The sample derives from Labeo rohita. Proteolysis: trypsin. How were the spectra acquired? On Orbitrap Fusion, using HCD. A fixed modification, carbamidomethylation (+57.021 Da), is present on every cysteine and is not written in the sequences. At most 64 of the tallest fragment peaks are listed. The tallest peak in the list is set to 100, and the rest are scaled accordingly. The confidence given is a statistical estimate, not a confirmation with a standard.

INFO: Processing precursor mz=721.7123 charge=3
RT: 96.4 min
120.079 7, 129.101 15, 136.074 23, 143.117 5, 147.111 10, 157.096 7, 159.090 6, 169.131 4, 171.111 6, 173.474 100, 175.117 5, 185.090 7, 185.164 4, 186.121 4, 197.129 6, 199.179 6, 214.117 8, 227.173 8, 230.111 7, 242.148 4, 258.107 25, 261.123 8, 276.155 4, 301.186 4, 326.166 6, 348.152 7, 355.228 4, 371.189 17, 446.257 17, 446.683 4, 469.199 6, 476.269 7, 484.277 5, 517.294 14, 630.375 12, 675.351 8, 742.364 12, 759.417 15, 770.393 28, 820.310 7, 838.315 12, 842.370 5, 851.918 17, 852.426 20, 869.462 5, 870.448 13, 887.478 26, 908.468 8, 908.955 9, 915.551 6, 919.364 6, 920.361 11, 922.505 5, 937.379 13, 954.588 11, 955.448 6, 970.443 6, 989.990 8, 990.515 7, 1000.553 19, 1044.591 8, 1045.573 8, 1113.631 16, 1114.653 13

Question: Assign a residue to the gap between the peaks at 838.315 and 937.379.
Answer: Spacing 99.064 -> valine (V), residue mass 99.068.

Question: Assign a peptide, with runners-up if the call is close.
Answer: QEYDSTNVILLQELAGLEK (prob. 99%)

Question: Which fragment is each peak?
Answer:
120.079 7 ?, 129.101 15 y1-H2O, 136.074 23 immonium Y, 143.117 5 ?, 147.111 10 y1, 157.096 7 ?, 159.090 6 ?, 169.131 4 ?, 171.111 6 ?, 173.474 100 ?, 175.117 5 ?, 185.090 7 ?, 185.164 4 ?, 186.121 4 ?, 197.129 6 ?, 199.179 6 ?, 214.117 8 ?, 227.173 8 ?, 230.111 7 a2, 242.148 4 LAG internal, 258.107 25 b2, 261.123 8 ?, 276.155 4 y2, 301.186 4 ?, 326.166 6 ?, 348.152 7 ?, 355.228 4 LLQ internal, 371.189 17 LQE internal, 446.257 17 y4, 446.683 4 ?, 469.199 6 ?, 476.269 7 ?, 484.277 5 ?, 517.294 14 y5, 630.375 12 y6, 675.351 8 ?, 742.364 12 ?, 759.417 15 y7, 770.393 28 ?, 820.310 7 b7-H2O, 838.315 12 b7, 842.370 5 ?, 851.918 17 ?, 852.426 20 ?, 869.462 5 y8-H2O, 870.448 13 y8-NH3, 887.478 26 y8, 908.468 8 ?, 908.955 9 ?, 915.551 6 ?, 919.364 6 b8-H2O, 920.361 11 b8-NH3, 922.505 5 ?, 937.379 13 b8, 954.588 11 ?, 955.448 6 ?, 970.443 6 ?, 989.990 8 ?, 990.515 7 ?, 1000.553 19 y9, 1044.591 8 ?, 1045.573 8 ?, 1113.631 16 y10, 1114.653 13 ?

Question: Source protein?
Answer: Type I cytoskeletal 47 kDa-like isoform X1 (ROHU_037179, A0A498M162), residues 250 to 268.

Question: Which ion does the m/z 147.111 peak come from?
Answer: You are looking at y1 at m/z 147.111, which corresponds to the last residue (K), charge 1+.